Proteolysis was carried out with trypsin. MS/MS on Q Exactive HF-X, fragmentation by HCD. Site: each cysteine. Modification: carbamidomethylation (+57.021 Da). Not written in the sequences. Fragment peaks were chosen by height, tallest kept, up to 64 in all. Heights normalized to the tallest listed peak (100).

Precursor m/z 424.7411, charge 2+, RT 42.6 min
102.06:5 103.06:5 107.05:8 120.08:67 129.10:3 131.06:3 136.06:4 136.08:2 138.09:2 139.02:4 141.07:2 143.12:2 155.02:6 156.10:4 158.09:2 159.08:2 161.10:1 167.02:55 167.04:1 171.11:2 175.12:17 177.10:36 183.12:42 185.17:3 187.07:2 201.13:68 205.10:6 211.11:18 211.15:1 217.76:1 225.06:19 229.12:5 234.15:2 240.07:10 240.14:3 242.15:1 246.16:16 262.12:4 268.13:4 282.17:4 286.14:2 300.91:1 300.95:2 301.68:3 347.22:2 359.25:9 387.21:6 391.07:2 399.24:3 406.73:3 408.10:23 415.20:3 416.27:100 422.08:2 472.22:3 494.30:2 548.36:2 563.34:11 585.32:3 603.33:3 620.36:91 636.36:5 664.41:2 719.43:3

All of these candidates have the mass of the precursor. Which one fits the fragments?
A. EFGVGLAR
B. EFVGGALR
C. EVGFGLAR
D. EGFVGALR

It is C, EVGFGLAR. Matched b and y ions stand at 5 for A, 4 for B, 10 for C and 5 for D.

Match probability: 99%
Peaks accounted for: 416.27 -> y4, 620.36 -> y6, 201.13 -> a2, 120.08 -> immonium F, 177.10 -> GF-CO internal, 211.11 -> b2-H2O, 175.12 -> y1, 246.16 -> y2, 563.34 -> y5, 359.25 -> y3, 205.10 -> GF internal, 229.12 -> b2, 102.06 -> a1, 262.12 -> GFG internal, 282.17 -> y5++, 268.13 -> b3-H2O, 603.33 -> y6-NH3, 472.22 -> b5-H2O, 415.20 -> b4-H2O, 719.43 -> y7, 399.24 -> y4-NH3, 158.09 -> y1-NH3, 286.14 -> b3, 171.11 -> GL internal, 143.12 -> GL-CO internal, 242.15 -> GLA internal